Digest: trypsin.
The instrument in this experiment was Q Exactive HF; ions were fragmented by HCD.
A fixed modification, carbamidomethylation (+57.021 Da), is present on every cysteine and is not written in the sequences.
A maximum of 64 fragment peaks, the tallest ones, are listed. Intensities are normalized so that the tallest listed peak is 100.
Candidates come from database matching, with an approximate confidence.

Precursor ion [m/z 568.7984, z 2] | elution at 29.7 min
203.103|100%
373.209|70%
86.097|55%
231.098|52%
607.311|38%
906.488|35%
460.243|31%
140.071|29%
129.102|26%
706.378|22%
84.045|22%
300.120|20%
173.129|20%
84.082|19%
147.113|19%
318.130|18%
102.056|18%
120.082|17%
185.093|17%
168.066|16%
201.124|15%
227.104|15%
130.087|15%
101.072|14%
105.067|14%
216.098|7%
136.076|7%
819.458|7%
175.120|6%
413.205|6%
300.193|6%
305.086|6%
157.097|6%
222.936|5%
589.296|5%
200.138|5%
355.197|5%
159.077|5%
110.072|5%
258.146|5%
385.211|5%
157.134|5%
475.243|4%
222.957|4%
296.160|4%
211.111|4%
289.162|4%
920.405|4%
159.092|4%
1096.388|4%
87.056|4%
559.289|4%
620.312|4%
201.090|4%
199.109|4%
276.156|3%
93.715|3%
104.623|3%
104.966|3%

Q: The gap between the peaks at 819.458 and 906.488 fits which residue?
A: With a residue mass of 87.032, serine (S) matches the gap of 87.030.

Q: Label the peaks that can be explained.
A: 147.11 = y1+ +K; 276.16 = y2+ +E; 373.21 = y3+ +P; 460.24 = y4+ +S; 607.31 = y5+ +F; 706.38 = y6+ +V; 819.46 = y7+ +L; 906.49 = y8+ +S; 231.10 = b2+ +TE; 318.13 = b3+ +S; 129.10 = y1-H2O+; 130.09 = y1-NH3+; 258.15 = y2-H2O+; 355.20 = y3-H2O+; 589.30 = y5-H2O+; 300.12 = b3-H2O+; 413.21 = b4-H2O+; 203.10 = a2+; 157.10 = SP-CO internal; 173.13 = SL-CO internal; 185.09 = SP internal; 199.11 = PE-CO internal; 201.12 = SL internal; 227.10 = PE internal; 300.19 = SLV internal; 84.05 = imm E-H2O; 84.08 = imm K-NH3; 86.10 = imm L/I; 102.06 = imm E; 120.08 = imm F

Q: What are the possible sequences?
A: TESLVFSPEK - very strong

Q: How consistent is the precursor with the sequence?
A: m/z calculated: 568.7953. Resulting error: +5.4 ppm.